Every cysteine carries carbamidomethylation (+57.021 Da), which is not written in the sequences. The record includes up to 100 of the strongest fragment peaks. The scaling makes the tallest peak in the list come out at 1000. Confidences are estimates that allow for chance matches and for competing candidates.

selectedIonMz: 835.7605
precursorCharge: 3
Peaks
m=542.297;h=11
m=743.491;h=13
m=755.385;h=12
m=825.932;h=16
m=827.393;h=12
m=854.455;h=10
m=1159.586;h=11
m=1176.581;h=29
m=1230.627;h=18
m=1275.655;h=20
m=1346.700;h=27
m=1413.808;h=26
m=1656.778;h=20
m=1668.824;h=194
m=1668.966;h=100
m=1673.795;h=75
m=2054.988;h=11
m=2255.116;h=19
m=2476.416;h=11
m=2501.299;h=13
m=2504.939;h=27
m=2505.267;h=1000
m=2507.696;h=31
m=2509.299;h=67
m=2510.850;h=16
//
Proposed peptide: HIK[Lactyl]ATDVMAHVAGFTVAHDVSAR - very weak, 35%
Neutral mass: 2504.260 Da
Peak annotations: 755.385 y7+ | 854.455 y8+ | 1159.586 y11+ | 1230.627 y12+ | 1668.824 y16+ | 2054.988 y20+ | 2255.116 y21+ | 1176.581 b10+ | 1275.655 b11+ | 1346.700 b12+ | 2505.267 p+

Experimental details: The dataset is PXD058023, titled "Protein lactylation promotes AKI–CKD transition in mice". The sample was prepared from Mus musculus. The digesting enzyme was trypsin. Spectra were acquired on timsTOF Pro. Multiply charged fragments may be listed at their singly charged m/z, since the data were charge-deconvoluted.